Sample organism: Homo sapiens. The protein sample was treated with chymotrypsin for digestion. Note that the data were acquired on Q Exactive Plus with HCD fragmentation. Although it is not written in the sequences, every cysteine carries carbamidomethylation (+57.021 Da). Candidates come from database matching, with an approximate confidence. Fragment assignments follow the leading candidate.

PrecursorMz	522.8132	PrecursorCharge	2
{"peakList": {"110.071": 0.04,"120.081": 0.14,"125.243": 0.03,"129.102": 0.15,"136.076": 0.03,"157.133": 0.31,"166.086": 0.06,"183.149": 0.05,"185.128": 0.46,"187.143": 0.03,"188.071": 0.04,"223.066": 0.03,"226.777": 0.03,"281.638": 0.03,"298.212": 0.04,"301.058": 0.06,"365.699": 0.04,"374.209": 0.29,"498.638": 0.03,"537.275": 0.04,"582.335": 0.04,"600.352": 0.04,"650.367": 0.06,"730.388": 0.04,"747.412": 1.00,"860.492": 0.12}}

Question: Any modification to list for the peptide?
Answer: Negative.

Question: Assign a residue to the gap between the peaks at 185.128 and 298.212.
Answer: Gap: 113.084 | Match: leucine or isoleucine (L/I) | Residue mass: 113.084

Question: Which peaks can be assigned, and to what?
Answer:
ion	m/z
y1	166.086
y4	537.275
y5	650.367
y6	747.412
y6^2	374.209
y7	860.492
b2	185.128
b3	298.212
y6-NH3	730.388
y6-NH3^2	365.699
a2	157.133
internal PIRSQ	582.335
imm F	120.081

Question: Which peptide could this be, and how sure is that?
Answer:
  ALLPIRSQF, 0.99

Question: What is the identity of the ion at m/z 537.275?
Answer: It is y4 at m/z 537.275: the last 4 residues (RSQF), charge 1+.

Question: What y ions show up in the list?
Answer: y1, y4, y5, y6 and y7.

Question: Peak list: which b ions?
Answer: b2 and b3.